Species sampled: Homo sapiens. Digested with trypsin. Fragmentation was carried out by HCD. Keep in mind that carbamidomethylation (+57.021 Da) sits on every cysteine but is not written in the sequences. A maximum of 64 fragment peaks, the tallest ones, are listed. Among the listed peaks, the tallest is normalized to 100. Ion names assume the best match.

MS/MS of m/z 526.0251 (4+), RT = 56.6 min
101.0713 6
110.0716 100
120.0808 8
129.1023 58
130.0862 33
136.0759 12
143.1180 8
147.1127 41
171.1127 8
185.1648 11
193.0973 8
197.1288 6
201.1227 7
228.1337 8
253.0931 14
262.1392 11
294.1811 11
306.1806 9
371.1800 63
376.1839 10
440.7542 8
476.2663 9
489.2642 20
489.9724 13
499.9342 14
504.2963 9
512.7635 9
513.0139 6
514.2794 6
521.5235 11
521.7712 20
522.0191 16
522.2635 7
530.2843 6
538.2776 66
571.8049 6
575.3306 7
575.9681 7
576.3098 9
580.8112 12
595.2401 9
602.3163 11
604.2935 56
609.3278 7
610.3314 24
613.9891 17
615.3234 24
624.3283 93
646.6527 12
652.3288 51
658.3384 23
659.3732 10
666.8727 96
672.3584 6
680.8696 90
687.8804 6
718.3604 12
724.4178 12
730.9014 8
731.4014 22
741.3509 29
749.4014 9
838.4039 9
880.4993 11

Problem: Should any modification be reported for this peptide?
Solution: No.

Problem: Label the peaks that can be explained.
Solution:
mz,ion
147.1127,y1 +K
262.1392,y2 +D
376.1839,y3 +N
489.2642,y4 +L
604.2935,y5 +D
741.3509,y6 +H
371.1800,y6 2+
504.2963,b4
575.3306,b5 +A
530.2843,b9 2+
580.8112,b10 2+ +T
624.3283,b11 2+ +S
680.8696,b12 2+ +I
749.4014,b13 2+ +H
499.9342,b13 3+
538.2776,b14 3+ +D
575.9681,b15 3+ +L
613.9891,b16 3+ +N
652.3288,b17 3+ +D
129.1023,y1-H2O
130.0862,y1-NH3
571.8049,b10-H2O 2+
615.3234,b11-H2O 2+
672.3584,b12-NH3 2+
521.5235,prec-H2O 4+
201.1227,SI internal
228.1337,LN internal
253.0931,HD internal
101.0713,immonium Q
110.0716,immonium H
136.0759,immonium Y
521.7712,prec-H2O 4+ M+1
522.0191,prec-H2O 4+ M+2

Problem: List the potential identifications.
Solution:
#1 RYLAAQREATSIHDLNDK | 99%